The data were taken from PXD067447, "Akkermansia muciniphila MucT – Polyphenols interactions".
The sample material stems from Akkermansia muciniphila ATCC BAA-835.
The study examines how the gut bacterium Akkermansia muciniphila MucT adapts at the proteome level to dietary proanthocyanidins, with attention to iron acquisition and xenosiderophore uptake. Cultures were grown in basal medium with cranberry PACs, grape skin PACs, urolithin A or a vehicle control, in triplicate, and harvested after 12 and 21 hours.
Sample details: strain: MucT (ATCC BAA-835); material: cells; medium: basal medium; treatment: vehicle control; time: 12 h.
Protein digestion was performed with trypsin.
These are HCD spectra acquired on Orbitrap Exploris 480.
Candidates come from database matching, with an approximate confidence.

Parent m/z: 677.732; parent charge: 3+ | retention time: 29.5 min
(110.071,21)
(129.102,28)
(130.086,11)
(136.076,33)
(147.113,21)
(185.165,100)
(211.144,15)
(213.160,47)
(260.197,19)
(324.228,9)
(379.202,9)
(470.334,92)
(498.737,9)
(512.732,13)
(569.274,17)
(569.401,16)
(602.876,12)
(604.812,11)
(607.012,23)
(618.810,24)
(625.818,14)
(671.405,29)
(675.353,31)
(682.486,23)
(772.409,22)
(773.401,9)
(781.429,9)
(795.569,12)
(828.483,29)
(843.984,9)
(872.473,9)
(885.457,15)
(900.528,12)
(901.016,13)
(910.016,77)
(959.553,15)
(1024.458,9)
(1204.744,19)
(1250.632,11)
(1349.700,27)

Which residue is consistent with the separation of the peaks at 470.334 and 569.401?
The interval measures 99.067 and matches valine (V), residue mass 99.068.

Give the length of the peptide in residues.
Residue count: 19.

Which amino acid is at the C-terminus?
K = lysine.

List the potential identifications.
1. IVYSNLHGTGGHIIVPLLK - 0.99

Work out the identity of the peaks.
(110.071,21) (H immonium)
(129.102,28) (y1-H2O)
(130.086,11) (y1-NH3)
(136.076,33) (Y immonium)
(147.113,21) (y1)
(185.165,100) (a2)
(211.144,15) (int. PL)
(213.160,47) (b2)
(260.197,19) (y2)
(324.228,9) (int. PLL)
(379.202,9) (unknown)
(470.334,92) (y4)
(498.737,9) (unknown)
(512.732,13) (unknown)
(569.274,17) (unknown)
(569.401,16) (y5)
(602.876,12) (y12++)
(604.812,11) (unknown)
(607.012,23) (y17+++)
(618.810,24) (b12++)
(625.818,14) (unknown)
(671.405,29) (y13++)
(675.353,31) (b13++)
(682.486,23) (y6)
(772.409,22) (unknown)
(773.401,9) (unknown)
(781.429,9) (b15++)
(795.569,12) (y7)
(828.483,29) (y16++)
(843.984,9) (unknown)
(872.473,9) (unknown)
(885.457,15) (unknown)
(900.528,12) (unknown)
(901.016,13) (y17-H2O++)
(910.016,77) (y17++)
(959.553,15) (y18++)
(1024.458,9) (unknown)
(1204.744,19) (y12)
(1250.632,11) (unknown)
(1349.700,27) (b13)